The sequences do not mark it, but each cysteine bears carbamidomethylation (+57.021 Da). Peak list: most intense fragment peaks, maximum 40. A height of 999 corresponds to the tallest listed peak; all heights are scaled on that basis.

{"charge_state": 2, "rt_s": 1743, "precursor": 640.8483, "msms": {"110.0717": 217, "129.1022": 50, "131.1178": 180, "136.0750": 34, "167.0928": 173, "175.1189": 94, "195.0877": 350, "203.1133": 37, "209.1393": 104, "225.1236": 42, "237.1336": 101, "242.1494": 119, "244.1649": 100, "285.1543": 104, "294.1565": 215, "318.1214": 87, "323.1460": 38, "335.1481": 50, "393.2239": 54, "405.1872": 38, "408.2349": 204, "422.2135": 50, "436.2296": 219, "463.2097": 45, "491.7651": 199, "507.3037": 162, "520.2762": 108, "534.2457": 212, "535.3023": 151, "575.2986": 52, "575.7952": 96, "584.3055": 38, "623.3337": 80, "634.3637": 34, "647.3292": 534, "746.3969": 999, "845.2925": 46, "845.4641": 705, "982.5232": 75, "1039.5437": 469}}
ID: LQGHVVLAQCR
Confidence: confident
Elemental formula: C54H93N19O15S | Monoisotopic mass: 1279.6819 Da | Precursor error: +0.1 ppm | Explained intensity: 89% | Neutral mass: 1279.682 Da | Order not fixed by the main ion series: none
Labelled peaks: H immonium 110.07, internal GH-CO 167.09, y1 175.12, internal GH 195.09, internal HV-CO 209.14, b2-NH3 225.12, internal HV 237.13, b2 242.15, internal GHV 294.16, y2-NH3 318.12, internal QGH 323.15, y2 335.15, internal GHVV 393.22, a4 408.23, internal QGHV 422.21, b4 436.23, y3 463.21, y8++ 491.77, a5 507.30, y9++ 520.28, y4 534.25, b5 535.30, y10-NH3++ 575.80, y10++ 584.31, b6 634.36, y5 647.33, y6 746.40, y7 845.46, y8 982.52, y9 1039.54

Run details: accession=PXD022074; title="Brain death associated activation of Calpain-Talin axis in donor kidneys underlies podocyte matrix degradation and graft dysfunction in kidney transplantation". The biological source of the sample is Homo sapiens. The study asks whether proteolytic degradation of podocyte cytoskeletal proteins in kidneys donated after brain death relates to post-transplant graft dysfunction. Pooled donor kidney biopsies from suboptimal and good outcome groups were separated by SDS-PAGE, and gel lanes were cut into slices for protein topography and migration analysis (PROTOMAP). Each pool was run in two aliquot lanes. The sample: run type: fraction series; material: kidney cortex biopsy, pooled; fraction: gel slice 14. The sample was digested using trypsin. Spectra were acquired on Q Exactive HF.